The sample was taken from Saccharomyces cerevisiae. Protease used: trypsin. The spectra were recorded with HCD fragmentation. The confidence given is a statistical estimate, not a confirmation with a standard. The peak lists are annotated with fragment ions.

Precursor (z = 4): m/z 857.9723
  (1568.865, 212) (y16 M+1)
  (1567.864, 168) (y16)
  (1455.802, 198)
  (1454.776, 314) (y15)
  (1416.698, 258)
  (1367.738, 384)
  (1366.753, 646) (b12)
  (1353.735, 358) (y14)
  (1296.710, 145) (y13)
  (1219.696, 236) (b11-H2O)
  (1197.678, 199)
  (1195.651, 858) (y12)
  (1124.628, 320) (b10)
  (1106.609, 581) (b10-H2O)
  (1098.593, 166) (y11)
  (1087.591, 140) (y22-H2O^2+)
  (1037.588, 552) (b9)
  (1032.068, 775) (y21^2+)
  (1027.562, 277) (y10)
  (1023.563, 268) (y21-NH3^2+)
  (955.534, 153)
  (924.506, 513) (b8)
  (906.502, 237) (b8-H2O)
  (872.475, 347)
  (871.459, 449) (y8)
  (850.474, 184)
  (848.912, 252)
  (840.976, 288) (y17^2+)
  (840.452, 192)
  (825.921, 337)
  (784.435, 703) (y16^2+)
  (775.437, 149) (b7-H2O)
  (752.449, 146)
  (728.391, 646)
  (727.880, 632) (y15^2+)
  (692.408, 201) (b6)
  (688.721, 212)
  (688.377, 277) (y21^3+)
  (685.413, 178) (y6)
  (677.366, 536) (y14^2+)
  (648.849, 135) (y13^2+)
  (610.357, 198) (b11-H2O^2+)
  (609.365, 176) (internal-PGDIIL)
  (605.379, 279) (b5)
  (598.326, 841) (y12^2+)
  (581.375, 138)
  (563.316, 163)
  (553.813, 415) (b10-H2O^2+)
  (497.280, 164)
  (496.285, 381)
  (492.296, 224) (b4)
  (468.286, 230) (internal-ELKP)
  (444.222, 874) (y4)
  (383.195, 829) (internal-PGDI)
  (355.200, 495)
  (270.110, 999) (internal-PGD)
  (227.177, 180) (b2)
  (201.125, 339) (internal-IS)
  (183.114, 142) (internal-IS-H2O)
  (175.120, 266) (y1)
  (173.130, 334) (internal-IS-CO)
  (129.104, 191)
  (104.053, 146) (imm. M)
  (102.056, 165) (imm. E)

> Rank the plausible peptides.
1. ILQHISTMISLEPGDIILTGTPAGVGELKPGDR, high

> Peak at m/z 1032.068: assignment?
The peak at m/z 1032.068 comes from y21^2+, that is, the last 21 residues (PGDIILTGTPAGVGELKPGDR), charge 2+.

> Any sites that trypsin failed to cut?
No missed cleavages.

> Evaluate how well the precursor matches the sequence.
Referenced to the computed m/z of 857.9669, the error is +6.3 ppm.